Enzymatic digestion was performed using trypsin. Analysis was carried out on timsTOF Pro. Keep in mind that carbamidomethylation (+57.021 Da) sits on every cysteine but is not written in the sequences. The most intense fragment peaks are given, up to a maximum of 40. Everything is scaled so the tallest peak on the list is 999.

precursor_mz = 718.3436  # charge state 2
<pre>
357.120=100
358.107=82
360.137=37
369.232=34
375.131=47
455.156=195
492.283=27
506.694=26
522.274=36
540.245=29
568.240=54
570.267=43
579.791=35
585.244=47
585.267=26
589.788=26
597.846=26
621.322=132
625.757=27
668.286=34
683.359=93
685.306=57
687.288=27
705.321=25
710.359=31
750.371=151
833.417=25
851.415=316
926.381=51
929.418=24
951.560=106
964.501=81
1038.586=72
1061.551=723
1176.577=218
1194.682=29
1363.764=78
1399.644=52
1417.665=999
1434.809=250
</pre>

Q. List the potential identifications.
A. QMDPLTEELMTK (almost certain)

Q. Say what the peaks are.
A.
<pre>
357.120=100 b3-H2O
358.107=82 b3-NH3
360.137=37 internal TEE
369.232=34 ?
375.131=47 b3
455.156=195 b4-NH3
492.283=27 y4
506.694=26 ?
522.274=36 y9-H2O²⁺
540.245=29 ?
568.240=54 b5-NH3
570.267=43 ?
579.791=35 y10-H2O²⁺
585.244=47 ?
585.267=26 b5
589.788=26 ?
597.846=26 ?
621.322=132 y5
625.757=27 ?
668.286=34 ?
683.359=93 internal PLTEEL
685.306=57 ?
687.288=27 ?
705.321=25 ?
710.359=31 ?
750.371=151 y6
833.417=25 ?
851.415=316 y7
926.381=51 b8-H2O
929.418=24 ?
951.560=106 ?
964.501=81 y8
1038.586=72 ?
1061.551=723 y9
1176.577=218 y10
1194.682=29 ?
1363.764=78 ?
1399.644=52 ?
1417.665=999 ?
1434.809=250 ?
</pre>